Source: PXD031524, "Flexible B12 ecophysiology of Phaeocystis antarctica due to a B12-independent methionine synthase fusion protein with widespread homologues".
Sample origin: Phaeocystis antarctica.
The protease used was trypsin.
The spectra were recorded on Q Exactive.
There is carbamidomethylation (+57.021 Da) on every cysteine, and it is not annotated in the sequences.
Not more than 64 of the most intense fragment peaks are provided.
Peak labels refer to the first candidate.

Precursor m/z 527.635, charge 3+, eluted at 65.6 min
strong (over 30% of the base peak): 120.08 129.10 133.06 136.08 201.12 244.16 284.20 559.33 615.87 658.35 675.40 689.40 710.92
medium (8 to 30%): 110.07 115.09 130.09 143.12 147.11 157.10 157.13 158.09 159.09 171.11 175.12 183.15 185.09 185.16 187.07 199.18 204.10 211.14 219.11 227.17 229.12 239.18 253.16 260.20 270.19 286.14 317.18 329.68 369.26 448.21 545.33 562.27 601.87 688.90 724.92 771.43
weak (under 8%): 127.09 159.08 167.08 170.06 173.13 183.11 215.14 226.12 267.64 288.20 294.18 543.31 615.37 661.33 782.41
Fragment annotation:
y1 +N 133.06
y2 +A 204.10
b2 +IR 270.19
b3 +V 369.26
b10(2+) 559.33
b11(2+) +L 615.87
b12(2+) +F 689.40
b13(2+) +A 724.92
y2-NH3 187.07
b2-NH3 253.16
b2-NH3(2+) 127.09
imm. F 120.08
Peptide candidates:
* IRVPTPARPELFAN - 0.90
Mods: none
Elemental formula: C72H117N21O19
Matched intensity: 36%
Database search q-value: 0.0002
From protein: ATP-dependent Clp protease proteolytic subunit (PANT1444_LOCUS13481, A0A7S0EWF6)
Residues: 254-267
Precursor neutral mass: 1579.883 Da